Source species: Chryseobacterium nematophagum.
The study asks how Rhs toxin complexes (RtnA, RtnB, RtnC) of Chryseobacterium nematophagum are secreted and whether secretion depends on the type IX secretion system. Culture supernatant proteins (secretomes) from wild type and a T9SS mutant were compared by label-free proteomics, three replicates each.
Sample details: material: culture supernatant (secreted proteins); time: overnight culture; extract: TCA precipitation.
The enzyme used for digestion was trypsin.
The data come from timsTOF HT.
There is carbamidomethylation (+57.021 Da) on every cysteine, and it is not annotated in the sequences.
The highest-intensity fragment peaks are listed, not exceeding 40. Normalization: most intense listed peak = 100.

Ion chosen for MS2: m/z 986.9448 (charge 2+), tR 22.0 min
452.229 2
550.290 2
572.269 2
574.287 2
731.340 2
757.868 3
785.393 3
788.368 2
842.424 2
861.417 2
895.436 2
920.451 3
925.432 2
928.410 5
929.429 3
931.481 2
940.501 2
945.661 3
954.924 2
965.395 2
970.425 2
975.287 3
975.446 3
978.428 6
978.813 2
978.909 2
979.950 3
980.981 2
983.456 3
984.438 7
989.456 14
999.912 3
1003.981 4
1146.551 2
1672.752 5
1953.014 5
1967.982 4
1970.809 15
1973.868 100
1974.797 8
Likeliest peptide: DNAPHYQ[+0.9840]HSHIGYNYR - 80%; or other - 20%
Ion assignments:
- y3, 452.23
- y6, 785.39
- y12^2, 788.37
- y15^2, 929.43
- prec-17^2, 978.43
- y9, 1146.55
- y13, 1672.75